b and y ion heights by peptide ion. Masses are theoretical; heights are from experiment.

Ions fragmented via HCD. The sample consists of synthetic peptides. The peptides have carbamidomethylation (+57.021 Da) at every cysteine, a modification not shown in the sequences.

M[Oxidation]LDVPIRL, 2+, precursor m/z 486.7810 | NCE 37
132.102:150 y1
249.674:70 y4²⁺
261.127:220 b2
288.203:90 y2
376.154:210 b3
401.287:70 y3
498.340:999 y4
597.408:759 y5
712.435:669 y6
825.519:150 y7

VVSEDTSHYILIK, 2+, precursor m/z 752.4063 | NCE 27
147.113:370 y1
199.144:390 b2
260.197:280 y2
286.176:50 b3
373.281:150 y3
415.219:20 b4
486.365:30 y4
609.822:70 y10²⁺
622.812:30 b11²⁺
649.428:100 y5
653.338:999 y11²⁺
702.872:240 y12²⁺
786.487:40 y6
855.384:30 b8
873.519:230 y7
974.567:130 y8
1018.448:110 b9
1089.594:150 y9
1131.532:170 b10
1218.636:90 y10
1244.616:180 b11
1305.668:509 y11
1357.700:120 b12
1404.737:290 y12

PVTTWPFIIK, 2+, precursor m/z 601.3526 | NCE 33
147.113:210 y1
197.128:719 b2
260.197:200 y2
298.176:230 b3
373.281:80 y3
399.224:90 b4
402.244:10 y6²⁺
520.349:30 y4
585.303:70 b5
617.402:699 y5
682.356:10 b6
803.481:260 y6
829.424:60 b7
904.529:230 y7
942.508:20 b8
1005.577:999 y8
1104.645:200 y9